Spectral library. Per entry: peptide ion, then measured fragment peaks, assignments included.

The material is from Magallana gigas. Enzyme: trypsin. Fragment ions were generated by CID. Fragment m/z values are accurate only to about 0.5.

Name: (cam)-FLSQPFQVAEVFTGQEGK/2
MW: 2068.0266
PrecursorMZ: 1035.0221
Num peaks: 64
318.2 7 b2
405.4 4
515.3 12 b4-18
516.2 4
518.2 11 y5
533.2 12 b4
534.3 5 b4 M+1
619.3 23 y6
620.3 5 y6 M+1
766.4 63 y7
767.4 16 y7 M+1
768.8 14 y14^2
769.5 9
771.4 4
777.5 6 b6
824.0 5 y15-18^2
832.8 5 y15^2
833.6 6
865.4 21 y8
866.4 5 y8 M+1
867.7 7
876.6 27 y16^2
905.4 8 b7
906.5 4 b7 M+1
933.2 4 y17^2
986.5 4 b8-18
987.5 5 b8-17
988.5 4 b8-17 M+1
994.4 23 y9
995.5 8 y9 M+1
1004.5 35 b8
1005.5 16 b8 M+1
1006.6 4
1017.3 7
1018.0 7
1026.2 4 prec-18^2
1065.5 52 y10
1066.5 20 y10 M+1
1075.5 10 b9
1076.6 7 b9 M+1
1164.6 22 y11
1165.5 12 y11 M+1
1204.5 16 b10
1205.5 7 b10 M+1
1275.7 4
1286.6 4 b11-17
1292.6 12 y12
1293.6 6 y12 M+1
1303.6 25 b11
1304.6 14 b11 M+1
1305.6 6
1439.6 3 y13
1450.6 7 b12
1451.7 5 b12 M+1
1518.9 4
1519.7 4
1536.7 100 y14
1537.7 80 y14 M+1
1538.7 18
1664.8 4 y15
1665.9 5 y15 M+1
1751.8 14 y16
1752.9 15 y16 M+1
1867.2 4
Match probability: 0.85